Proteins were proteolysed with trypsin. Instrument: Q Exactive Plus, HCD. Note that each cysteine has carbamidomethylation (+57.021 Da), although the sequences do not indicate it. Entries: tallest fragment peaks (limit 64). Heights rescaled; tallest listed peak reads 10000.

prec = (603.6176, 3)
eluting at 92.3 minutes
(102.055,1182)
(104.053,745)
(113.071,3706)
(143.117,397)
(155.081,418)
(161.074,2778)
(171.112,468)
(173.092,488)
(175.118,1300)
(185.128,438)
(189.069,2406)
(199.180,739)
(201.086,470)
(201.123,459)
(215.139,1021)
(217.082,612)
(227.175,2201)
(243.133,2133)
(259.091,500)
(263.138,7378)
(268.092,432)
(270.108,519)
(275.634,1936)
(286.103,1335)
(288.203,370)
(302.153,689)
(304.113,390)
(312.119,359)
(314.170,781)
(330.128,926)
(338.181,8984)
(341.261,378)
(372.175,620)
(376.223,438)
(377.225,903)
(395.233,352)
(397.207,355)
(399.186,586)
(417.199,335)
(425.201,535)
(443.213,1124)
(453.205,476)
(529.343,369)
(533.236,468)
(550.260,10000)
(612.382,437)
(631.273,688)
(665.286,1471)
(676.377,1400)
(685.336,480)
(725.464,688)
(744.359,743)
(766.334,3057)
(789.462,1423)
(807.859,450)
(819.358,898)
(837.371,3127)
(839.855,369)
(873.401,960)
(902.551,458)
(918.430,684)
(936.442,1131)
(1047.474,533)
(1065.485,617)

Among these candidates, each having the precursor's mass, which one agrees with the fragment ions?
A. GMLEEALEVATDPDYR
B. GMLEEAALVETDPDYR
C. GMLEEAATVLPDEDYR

A = GMLEEALEVATDPDYR. Count of matched b and y ions: 15 for A, 10 for B and 6 for C.

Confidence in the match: almost certain
Ions assigned:
102.06: immonium E
104.05: immonium M
143.12: internal-VA-CO
155.08: internal-AT-H2O
161.07: a2
171.11: internal-VA
173.09: internal-AT
175.12: y1
185.13: internal-AL
189.07: b2
201.09: internal-EA
215.14: internal-LE-CO
217.08: internal-TD
243.13: internal-LE
259.09: internal-EE
275.63: y4^2+
302.15: b3
312.12: internal-EEA-H2O
314.17: internal-EAL
330.13: internal-EEA
338.18: y2
372.18: internal-LEE
443.21: internal-LEEA
453.21: y3
550.26: y4
631.27: b6
665.29: y5
744.36: b7
766.33: y6
819.36: y7-H2O
837.37: y7
873.40: b8
918.43: y8-H2O
936.44: y8
1047.47: y9-H2O
1065.49: y9